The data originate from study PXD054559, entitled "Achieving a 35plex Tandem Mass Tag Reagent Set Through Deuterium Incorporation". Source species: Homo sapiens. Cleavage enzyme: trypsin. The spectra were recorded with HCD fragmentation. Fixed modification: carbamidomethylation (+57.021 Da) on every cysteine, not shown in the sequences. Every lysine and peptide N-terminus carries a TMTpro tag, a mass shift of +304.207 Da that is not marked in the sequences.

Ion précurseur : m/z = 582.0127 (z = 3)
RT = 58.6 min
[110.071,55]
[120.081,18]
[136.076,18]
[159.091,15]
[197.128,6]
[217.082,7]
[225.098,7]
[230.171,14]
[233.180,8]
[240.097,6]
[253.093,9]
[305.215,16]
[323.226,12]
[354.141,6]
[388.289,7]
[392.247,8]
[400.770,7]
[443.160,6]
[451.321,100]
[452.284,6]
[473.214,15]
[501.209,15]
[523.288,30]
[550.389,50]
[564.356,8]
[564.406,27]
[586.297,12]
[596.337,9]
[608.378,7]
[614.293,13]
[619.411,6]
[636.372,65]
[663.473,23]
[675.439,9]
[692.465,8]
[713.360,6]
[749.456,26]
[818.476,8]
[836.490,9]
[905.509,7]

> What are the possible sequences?
SMLLSSEQLK [firm]

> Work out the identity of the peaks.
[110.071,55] [n/a]
[120.081,18] [n/a]
[136.076,18] [n/a]
[159.091,15] [n/a]
[197.128,6] [n/a]
[217.082,7] [internal-SE]
[225.098,7] [n/a]
[230.171,14] [n/a]
[233.180,8] [n/a]
[240.097,6] [n/a]
[253.093,9] [n/a]
[305.215,16] [whole tag]
[323.226,12] [n/a]
[354.141,6] [n/a]
[388.289,7] [n/a]
[392.247,8] [b1]
[400.770,7] [n/a]
[443.160,6] [n/a]
[451.321,100] [y1]
[452.284,6] [n/a]
[473.214,15] [n/a]
[501.209,15] [n/a]
[523.288,30] [b2]
[550.389,50] [n/a]
[564.356,8] [n/a]
[564.406,27] [y2]
[586.297,12] [n/a]
[596.337,9] [n/a]
[608.378,7] [a3]
[614.293,13] [n/a]
[619.411,6] [n/a]
[636.372,65] [b3]
[663.473,23] [n/a]
[675.439,9] [y3-NH3]
[692.465,8] [y3]
[713.360,6] [n/a]
[749.456,26] [b4]
[818.476,8] [b5-H2O]
[836.490,9] [b5]
[905.509,7] [b6-H2O]

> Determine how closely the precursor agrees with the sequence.
Calculated m/z: 582.0105; error: +3.7 ppm.